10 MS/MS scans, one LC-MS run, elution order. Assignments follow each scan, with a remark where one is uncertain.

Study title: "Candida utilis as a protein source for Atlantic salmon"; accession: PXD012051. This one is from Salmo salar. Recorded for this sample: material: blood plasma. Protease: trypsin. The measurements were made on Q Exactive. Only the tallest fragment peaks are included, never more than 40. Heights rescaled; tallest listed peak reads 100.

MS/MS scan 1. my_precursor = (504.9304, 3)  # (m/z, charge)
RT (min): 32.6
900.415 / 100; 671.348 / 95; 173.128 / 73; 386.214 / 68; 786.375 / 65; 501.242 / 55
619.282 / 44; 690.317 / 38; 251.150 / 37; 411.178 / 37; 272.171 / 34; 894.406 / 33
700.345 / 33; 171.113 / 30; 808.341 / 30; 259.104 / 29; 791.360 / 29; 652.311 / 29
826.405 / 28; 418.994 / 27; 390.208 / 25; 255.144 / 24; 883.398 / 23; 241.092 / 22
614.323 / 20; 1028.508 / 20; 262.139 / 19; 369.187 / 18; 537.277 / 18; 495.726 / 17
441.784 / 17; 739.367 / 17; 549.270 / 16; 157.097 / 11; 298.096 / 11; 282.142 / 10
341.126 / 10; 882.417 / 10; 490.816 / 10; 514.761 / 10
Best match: IGNSLKNN(deam)GIDNPR
Conf.: 0.99
PTMs: deamidation on N8
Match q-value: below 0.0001
Source protein: Uncharacterized protein isoform X1 (LOC106581124, A0ABM3DIW4)
Position in protein: 261-274
Residues whose order the peaks leave open: N3-L5, P13-R14
Ions assigned: b2 (171.11), int(GNS-H2O) (241.09), y2-NH3 (255.14), int(GNS) (259.10), y2 (272.17), y3-NH3 (369.19), y3 (386.21), y4 (501.24), y9++ (514.76), y5 (614.32), y6 (671.35), y13++ (700.35), y7 (786.38), y8-NH3 (883.40), y8 (900.42), y9 (1028.51)

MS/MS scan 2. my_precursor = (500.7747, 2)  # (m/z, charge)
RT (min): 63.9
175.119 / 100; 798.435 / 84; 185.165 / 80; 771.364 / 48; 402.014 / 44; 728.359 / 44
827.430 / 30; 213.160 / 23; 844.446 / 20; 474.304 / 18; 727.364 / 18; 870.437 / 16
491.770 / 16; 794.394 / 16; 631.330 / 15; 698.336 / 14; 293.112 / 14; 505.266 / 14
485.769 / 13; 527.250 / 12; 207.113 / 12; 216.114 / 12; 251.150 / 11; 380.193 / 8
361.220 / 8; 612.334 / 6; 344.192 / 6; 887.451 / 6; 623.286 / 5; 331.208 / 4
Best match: LVYEISVR and a sodium ion in place of a proton (+21.982 Da), position not fixed by the fragments
Conf.: 0.90
Ions assigned: y1 (175.12), a2 (185.17), b2 (213.16), y3-NH3 (344.19), y3 (361.22), y4 (474.30), parent-H2O++ (491.77), b4 (527.25), b6 (727.36), y6-NH3 (771.36), y7-NH3 (870.44)

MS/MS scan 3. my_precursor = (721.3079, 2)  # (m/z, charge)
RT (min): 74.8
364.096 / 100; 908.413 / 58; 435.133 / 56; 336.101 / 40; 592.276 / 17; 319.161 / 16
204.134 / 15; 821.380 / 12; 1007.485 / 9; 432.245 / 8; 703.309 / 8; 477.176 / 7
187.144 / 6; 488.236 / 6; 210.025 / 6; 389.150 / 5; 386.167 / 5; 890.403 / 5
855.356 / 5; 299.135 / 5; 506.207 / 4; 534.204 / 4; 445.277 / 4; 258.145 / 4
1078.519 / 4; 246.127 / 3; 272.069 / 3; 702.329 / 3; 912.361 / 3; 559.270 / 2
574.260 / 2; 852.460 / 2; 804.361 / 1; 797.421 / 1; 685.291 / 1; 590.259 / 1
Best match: C(pyrocam)GYAVSTQC(cam)IDGK
Conf.: 0.70
Other possibilities: something unlisted [0.30]
Ions assigned: y2 (204.13), int(AVS) (258.15), y3 (319.16), a3 (336.10), b3 (364.10), int(C(cam)ID) (389.15), y4 (432.25), b4 (435.13), int(STQC(cam)) (477.18), a5 (506.21), b5 (534.20), y5-H2O (574.26), y5 (592.28), y6-H2O (702.33), y6-NH3 (703.31), y7-NH3 (804.36), y7 (821.38), y8-H2O (890.40), y8 (908.41), y9 (1007.49), y10 (1078.52)

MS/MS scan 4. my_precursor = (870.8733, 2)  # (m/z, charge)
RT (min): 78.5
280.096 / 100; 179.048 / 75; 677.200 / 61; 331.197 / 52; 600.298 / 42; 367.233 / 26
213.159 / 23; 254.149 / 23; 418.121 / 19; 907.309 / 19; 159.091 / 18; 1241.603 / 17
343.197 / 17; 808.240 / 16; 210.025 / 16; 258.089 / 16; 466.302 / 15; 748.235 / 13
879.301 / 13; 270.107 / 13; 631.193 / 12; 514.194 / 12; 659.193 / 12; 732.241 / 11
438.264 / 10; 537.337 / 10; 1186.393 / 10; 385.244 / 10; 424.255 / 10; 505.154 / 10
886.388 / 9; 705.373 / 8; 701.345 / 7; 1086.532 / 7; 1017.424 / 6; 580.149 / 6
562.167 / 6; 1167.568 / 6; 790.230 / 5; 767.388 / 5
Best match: IVATVAPC(cam)C(cam)SGDMVTC(cam)
Conf.: 0.90
PTMs: carbamidomethylation on C8, carbamidomethylation on C9 and carbamidomethylation on C16
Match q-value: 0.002
Specificity: one end was not made by the enzyme
Residues whose order the peaks leave open: I1-V2, A3-T4, V5-A6, P7-V14
Ions assigned: y1 (179.05), b2 (213.16), y2 (280.10), int(ATVA) (343.20), b4-H2O (367.23), b4 (385.24), int(PC(cam)C(cam)) (418.12), b5-H2O (466.30), int(PC(cam)C(cam)S) (505.15), b6-H2O (537.34), int(PC(cam)C(cam)SGD) (677.20), y10 (1186.39)

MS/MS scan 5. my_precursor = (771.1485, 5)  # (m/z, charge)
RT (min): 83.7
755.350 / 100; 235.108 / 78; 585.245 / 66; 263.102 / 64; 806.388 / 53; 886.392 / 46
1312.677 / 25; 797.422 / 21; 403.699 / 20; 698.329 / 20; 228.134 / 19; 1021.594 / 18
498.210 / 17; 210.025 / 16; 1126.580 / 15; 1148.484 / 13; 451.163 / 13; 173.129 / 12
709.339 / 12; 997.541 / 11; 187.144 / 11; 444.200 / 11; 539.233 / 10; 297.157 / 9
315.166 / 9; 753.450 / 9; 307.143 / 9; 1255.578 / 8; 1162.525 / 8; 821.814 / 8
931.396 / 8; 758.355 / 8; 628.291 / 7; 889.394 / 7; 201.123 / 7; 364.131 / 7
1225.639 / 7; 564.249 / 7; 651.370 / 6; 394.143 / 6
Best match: TVNKEDEDFQESNKMHSINGYMYGNLPGLTMC(cam)K at M+1
Conf.: 0.25
Other possibilities: TVNKEDEDFQESNKMHSIN(deam)GYMYGNLPGLTMC(cam)K [0.25]; something unlisted [0.50]
Ions assigned (top candidate): a2 (173.13), b2 (201.12), b3-H2O (297.16), y2 (307.14), b3 (315.17), y7++ (403.70), y4 (539.23), y6 (709.34), y7 (806.39), b15-H2O++ (889.39), b8 (931.40)

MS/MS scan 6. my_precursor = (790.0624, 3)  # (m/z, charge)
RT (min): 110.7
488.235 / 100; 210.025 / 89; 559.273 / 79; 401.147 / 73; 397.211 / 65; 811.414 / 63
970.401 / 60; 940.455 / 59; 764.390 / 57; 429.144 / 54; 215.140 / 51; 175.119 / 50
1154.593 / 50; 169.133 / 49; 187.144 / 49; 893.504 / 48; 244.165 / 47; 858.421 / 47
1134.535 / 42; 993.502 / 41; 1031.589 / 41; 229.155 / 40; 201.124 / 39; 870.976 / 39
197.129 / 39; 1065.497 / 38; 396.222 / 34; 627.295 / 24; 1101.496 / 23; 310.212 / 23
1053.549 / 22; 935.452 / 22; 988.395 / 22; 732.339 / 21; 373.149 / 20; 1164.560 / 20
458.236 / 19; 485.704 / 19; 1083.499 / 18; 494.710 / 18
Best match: GGGFHSTQDTILTLEALTEYSK
Conf.: 0.90
PTMs: none
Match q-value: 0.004
Source protein: Complement C5 isoform X1 (c5, A0A1S3PRG9)
Position in protein: 1296-1317
Specificity: one end was not made by the enzyme
Residues whose order the peaks leave open: G1-T10, A16-L17, T18-E19, Y20-K22
Ions assigned: y3 (397.21), b10-H2O++ (485.70), b10++ (494.71), y5 (627.30), y7 (811.41), y8 (940.46), b10-H2O (970.40), b10 (988.40), y9 (1053.55), b11-H2O (1083.50), b11 (1101.50), y10 (1154.59)

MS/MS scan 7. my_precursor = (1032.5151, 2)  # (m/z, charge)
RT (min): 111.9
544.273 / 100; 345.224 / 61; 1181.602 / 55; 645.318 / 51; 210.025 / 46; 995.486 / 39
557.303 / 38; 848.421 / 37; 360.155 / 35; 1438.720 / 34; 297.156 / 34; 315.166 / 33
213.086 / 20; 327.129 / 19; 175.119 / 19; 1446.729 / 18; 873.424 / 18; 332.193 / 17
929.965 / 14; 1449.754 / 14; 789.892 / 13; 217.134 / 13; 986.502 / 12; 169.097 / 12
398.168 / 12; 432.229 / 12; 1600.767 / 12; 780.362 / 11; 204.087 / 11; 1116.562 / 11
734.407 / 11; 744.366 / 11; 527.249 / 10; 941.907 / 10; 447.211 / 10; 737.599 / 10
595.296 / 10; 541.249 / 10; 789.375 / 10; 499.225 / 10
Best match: VNTYFGTVSVFYQPDGIR at M+1
Conf.: 0.90
PTMs: none
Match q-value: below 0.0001
Source protein: Inter-alpha-trypsin inhibitor heavy chain H2 (LOC106609267, A0A1S3SG78)
Position in protein: 749-766
Residues whose order the peaks leave open: V1-T3, Y4-F5, G6-V8, S9-V10, Y12-Q13, P14-D15, G16-I17
Ions assigned: y1 (175.12), b3-H2O (297.16), b3 (315.17), y3 (345.22), int(QPDG) (398.17), y5 (557.30), y7 (848.42), y8 (995.49), y10 (1181.60), y13 (1438.72)

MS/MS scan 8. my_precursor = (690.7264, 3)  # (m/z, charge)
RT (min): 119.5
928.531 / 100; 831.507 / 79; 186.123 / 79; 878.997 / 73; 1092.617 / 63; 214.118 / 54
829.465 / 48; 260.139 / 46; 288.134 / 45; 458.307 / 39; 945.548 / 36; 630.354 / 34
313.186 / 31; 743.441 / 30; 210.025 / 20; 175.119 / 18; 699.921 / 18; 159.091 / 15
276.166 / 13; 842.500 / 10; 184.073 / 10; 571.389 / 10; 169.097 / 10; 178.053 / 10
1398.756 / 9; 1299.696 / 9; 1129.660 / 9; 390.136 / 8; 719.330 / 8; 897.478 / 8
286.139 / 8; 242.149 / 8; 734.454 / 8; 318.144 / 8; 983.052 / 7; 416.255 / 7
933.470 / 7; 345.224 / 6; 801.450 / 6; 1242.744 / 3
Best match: NVVVGSDRISLSVLGDILGR at M+1
Conf.: 0.99
PTMs: none
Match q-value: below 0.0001
Source protein: Alpha-2-macroglobulin (LOC106580921, A0A1S3NRT6)
Position in protein: 953-972
Residues whose order the peaks leave open: N1-V2, G5-D7, S10-S12, G15-D16, L18-G19
Ions assigned: y1 (175.12), a2 (186.12), b2 (214.12), int(LGD) (286.14), b3 (313.19), y3 (345.22), y4 (458.31), y6 (630.35), y13++ (699.92), y7 (743.44), y16++ (829.47), y8 (842.50), y17++ (879.00), y18++ (928.53), y11 (1129.66), y12 (1242.74)

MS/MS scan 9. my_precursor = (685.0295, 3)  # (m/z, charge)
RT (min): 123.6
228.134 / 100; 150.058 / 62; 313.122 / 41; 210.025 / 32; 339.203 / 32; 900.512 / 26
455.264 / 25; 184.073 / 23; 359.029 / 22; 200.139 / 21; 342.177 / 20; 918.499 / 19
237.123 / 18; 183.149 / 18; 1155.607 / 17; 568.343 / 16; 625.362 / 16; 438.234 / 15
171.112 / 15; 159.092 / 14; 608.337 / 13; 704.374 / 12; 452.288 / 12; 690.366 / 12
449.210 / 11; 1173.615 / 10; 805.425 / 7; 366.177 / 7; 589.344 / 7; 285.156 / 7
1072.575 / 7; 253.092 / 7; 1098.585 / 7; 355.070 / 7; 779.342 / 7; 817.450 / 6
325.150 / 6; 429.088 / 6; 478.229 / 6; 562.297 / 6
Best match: INLNLGPTPIQIHDLTYM
Conf.: 0.85
Other possibilities: something unlisted [0.15]
PTMs: none
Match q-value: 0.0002
Specificity: one end was not made by the enzyme
Residues whose order the peaks leave open: I1-N2, L3-N4, P7-I12, H13-T16
Ions assigned: y1 (150.06), int(LG) (171.11), a2 (200.14), b2 (228.13), int(HD) (253.09), int(NLG) (285.16), y2 (313.12), int(PIQ) (339.20), int(NLN) (342.18), int(IHD) (366.18), b4-NH3 (438.23), int(PIQI) (452.29), b4 (455.26), b5 (568.34), int(PIQIH) (589.34), b6-NH3 (608.34), b6 (625.36), int(PIQIHD) (704.37), y6 (779.34)

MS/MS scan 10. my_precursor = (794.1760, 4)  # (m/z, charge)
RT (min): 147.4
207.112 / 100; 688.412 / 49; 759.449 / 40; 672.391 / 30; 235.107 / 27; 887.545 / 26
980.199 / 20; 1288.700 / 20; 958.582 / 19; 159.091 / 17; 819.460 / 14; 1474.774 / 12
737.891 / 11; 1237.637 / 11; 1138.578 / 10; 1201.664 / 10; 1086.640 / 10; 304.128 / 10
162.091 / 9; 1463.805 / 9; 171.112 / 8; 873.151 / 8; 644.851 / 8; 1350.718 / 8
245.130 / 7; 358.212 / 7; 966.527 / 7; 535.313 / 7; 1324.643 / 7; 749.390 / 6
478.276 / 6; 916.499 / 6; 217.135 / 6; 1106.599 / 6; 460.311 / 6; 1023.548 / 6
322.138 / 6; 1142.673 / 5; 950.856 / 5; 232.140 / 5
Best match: SFSSFSALRPFLMILWSDQAKAPLFVGR at M+2
Conf.: 0.90
PTMs: none
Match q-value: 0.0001
Source protein: Plasma protease C1 inhibitor (LOC106602690, A0A1S3RGH0)
Position in protein: 580-607
Residues whose order the peaks leave open: S1-F2, S4-L12, M13-L15, P23-L24, F25-V26, G27-R28
Ions assigned: immonium W (159.09), a2 (207.11), y2 (232.14), b2 (235.11), int(PF) (245.13), b3-H2O (304.13), b3 (322.14), int(PFL) (358.21), y4 (478.28), y10-NH3++ (535.31), y12++ (644.85), y6 (688.41), y13++ (737.89), y7 (759.45), y8 (887.55), y16++ (916.50), y25+++ (950.86), y9 (958.58), y10 (1086.64), y11 (1201.66), y12 (1288.70), y13 (1474.77)